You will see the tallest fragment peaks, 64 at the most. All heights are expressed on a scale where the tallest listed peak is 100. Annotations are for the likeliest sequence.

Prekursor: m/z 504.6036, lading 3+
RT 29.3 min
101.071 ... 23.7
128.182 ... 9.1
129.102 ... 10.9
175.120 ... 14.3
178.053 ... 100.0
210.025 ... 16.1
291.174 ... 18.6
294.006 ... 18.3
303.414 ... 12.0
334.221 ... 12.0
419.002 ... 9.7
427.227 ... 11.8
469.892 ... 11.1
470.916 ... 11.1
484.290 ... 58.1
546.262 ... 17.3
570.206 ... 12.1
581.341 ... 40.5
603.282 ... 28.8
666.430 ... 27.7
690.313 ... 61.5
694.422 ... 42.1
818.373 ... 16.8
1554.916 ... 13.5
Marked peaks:
- 101.071: imm. Q
- 175.120: y1
- 291.174: b5++
- 484.290: b4
- 546.262: y5
- 581.341: b5
- 603.282: y6
- 666.430: a6
- 690.313: y7
- 694.422: b6
- 818.373: y8
Assignment: VRVEPIQSGGGQER (99%)
Mods: none
Precursor error: +2.5 ppm
Intensity explained: 59%
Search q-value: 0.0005
Observed mass: 1510.789 Da
Order taken from the database: V1-E4, G10-E13

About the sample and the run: Peptides were generated by digestion with trypsin. MS2 spectra: HCD, acquired on Q Exactive.